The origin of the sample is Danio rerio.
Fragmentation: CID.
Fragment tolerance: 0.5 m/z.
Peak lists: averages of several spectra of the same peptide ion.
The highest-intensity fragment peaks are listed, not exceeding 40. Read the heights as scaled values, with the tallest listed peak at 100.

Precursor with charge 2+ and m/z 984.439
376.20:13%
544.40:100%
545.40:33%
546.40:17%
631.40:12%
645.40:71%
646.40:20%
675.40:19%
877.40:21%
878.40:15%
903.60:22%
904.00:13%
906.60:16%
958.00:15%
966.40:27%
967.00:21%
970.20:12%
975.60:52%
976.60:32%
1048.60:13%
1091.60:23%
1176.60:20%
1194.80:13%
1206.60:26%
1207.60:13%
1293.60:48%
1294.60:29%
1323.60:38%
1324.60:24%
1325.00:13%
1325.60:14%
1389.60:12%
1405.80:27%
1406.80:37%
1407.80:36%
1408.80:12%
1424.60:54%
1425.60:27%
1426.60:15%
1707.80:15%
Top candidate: VDFEALSDSTEETPADNK
Assignment confidence: 99%
Elemental formula: C82H126N20O36
Theoretical neutral mass: 1966.8644 Da
Fragment annotation: y3 (376.20), y5 (544.40), y5 13C (545.40), y6 (645.40), y6 13C (646.40), b6 (675.40), b8 (877.40), y8 (903.60), precursor-H2O^2 (975.60), y10 (1091.60), b11-H2O (1176.60), y11 (1206.60), y11 13C (1207.60), y12 (1293.60), y12 13C (1294.60), b12 (1323.60), b12 13C (1324.60), y13-NH3 (1389.60), y13 (1406.80), y13 13C (1407.80), b13 (1424.60), b13 13C (1425.60), b16 (1707.80)